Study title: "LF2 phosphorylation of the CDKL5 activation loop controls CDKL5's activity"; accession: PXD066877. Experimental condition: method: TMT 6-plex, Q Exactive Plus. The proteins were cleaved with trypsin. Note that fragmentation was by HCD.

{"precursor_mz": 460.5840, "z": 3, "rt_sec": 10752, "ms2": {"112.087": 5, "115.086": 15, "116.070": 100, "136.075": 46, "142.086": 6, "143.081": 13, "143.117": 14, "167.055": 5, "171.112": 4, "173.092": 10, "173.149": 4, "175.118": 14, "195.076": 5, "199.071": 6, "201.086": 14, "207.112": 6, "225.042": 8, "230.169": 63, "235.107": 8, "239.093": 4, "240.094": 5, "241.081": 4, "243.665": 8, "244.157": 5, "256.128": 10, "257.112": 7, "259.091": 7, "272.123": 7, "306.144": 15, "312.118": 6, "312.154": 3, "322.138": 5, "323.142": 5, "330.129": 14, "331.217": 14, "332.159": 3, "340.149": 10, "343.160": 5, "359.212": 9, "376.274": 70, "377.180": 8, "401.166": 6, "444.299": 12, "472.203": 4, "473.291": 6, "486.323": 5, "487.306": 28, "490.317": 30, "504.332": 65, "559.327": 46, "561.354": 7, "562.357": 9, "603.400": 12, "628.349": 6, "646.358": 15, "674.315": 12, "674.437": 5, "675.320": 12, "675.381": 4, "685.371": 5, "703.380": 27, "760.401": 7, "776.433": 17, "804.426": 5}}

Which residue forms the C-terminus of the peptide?
K = lysine.

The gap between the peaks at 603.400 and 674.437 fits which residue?
The match is alanine (A): gap 71.037, residue mass 71.037.

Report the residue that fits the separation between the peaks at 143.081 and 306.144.
They sit 163.063 apart, and that matches tyrosine (Y) (residue mass 163.063).

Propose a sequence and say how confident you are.
AAYAAEEAVQK[+229.1629]
P(correct): 99%
Alternatives: none close

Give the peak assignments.
115.09 a2, 136.08 Imm-Y, 143.08 b2, 230.17 whole tag, 244.16 y2-17^2, 272.12 AAE internal, 306.14 b3, 312.12 AEE-18 internal, 330.13 AEE internal, 376.27 y1, 377.18 b4, 401.17 AAEE internal, 486.32 y2-18, 487.31 y2-17, 504.33 y2, 603.40 y3, 674.44 y4

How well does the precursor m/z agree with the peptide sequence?
The calculated m/z comes out at 460.5838, for an error of +0.5 ppm.

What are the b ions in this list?
b2, b3 and b4.

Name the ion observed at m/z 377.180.
m/z 377.180 corresponds to b4, i.e. the first 4 residues (AAYA), charge 1+.